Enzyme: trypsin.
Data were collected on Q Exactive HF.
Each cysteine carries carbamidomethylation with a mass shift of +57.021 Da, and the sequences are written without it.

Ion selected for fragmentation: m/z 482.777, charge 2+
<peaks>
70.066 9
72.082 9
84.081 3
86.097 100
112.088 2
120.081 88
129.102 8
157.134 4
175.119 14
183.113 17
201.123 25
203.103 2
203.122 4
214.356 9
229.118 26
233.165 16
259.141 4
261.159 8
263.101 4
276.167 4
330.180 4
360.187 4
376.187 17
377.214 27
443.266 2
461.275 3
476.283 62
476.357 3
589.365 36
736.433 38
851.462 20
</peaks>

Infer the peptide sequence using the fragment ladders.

The precursor has m/z 482.777 and charge 2+, which gives a neutral mass of 963.539 Da.

From a start of water plus a proton (19.018), the y ions read from the C-terminal end:
y1 175.119: +156.101 = R
y2 276.167: +101.048 = T
y3 377.214: +101.047 = T
y4 476.283: +99.069 = V
y5 589.365: +113.082 = L/I
y6 736.433: +147.068 = F
y7 851.462: +115.029 = D
Remaining mass between the last y ion and MH+: 113.08 = L/I

b fragments, read from the N-terminus, starting with one proton (1.007):
b2 229.118: +228.111 = a gap that fits D + L/I, or E + V, or M + P (order open)
b3 376.187: +147.069 = F

This spectrum was matched to LDFLVTTR, which has a computed mass of 963.539 Da. The ladders do not distinguish L from I.

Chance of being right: 99%
Ion assignments: 72.082 -> imm V; 86.097 -> imm L/I; 112.088 -> imm R-NH3; 120.081 -> imm F; 175.119 -> y1; 201.123 -> a2; 203.103 -> TT internal; 229.118 -> b2; 233.165 -> FL-CO internal; 259.141 -> y2-NH3; 261.159 -> FL internal; 263.101 -> DF internal; 276.167 -> y2; 360.187 -> y3-NH3; 376.187 -> b3; 377.214 -> y3; 461.275 -> FLVT internal; 476.283 -> y4; 589.365 -> y5; 736.433 -> y6; 851.462 -> y7